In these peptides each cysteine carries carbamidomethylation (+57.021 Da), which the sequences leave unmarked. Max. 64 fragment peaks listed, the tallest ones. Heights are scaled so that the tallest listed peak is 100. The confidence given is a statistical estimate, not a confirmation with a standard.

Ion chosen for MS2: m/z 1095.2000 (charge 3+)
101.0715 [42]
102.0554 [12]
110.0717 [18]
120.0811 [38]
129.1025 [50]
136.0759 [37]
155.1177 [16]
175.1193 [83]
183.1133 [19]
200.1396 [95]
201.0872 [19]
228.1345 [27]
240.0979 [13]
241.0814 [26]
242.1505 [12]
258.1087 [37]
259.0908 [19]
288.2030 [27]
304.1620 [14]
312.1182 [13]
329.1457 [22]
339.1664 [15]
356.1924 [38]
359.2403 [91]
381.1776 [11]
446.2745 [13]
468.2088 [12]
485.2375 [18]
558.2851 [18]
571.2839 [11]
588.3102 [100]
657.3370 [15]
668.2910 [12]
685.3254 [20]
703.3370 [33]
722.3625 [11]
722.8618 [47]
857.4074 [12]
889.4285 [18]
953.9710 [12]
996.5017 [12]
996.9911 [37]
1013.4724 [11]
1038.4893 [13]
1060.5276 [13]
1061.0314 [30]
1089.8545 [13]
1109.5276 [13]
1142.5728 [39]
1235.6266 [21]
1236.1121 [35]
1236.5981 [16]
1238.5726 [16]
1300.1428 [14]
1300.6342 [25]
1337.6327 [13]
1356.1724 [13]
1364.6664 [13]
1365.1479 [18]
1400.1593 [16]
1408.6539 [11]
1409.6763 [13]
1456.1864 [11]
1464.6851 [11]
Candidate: NLQEAEEWYKSKFADLSEAANRN[Deamidated]NDALR
Estimated confidence: 80%
Not ruled out: NLQEAEEWYKSKFADLSEAANRNN[Deamidated]DALR (confidence 5%)
From protein: Vimentin (VIM, P08670) | Protein's organism: Homo sapiens
Assignments (first sequence):
  175.12 y1
  288.20 y2
  359.24 y3
  588.31 y5
  703.34 y6
  558.29 y10++
  722.86 y13++
  889.43 y16++
  996.99 y18++
  1061.03 y19++
  1142.57 y20++
  1235.63 y21++
  1300.14 y22++
  1364.67 y23++
  1400.16 y24++
  1464.69 y25++
  228.13 b2
  356.19 b3
  485.24 b4
  685.33 b6
  571.28 y5-NH3
  1456.19 y25-NH3++
  339.17 b3-NH3
  468.21 b4-NH3
  668.29 b6-NH3
  200.14 a2
  201.09 int. EA
  240.10 int. QE-H2O
  241.08 int. EE-H2O
  242.15 int. LQ
  258.11 int. QE
  259.09 int. EE
  329.15 int. QEA
  101.07 Imm-Q
  102.06 Imm-E
  120.08 Imm-F
  136.08 Imm-Y
  1300.63 y22++ isotope

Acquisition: Biological source: Homo sapiens. Conditions of this sample: material: peripheral blood mononuclear cells; treatment: untreated control; extract: nuclear proteins; method: Q Exactive LC-MS/MS. The protease here was trypsin. How were the ions fragmented? By HCD.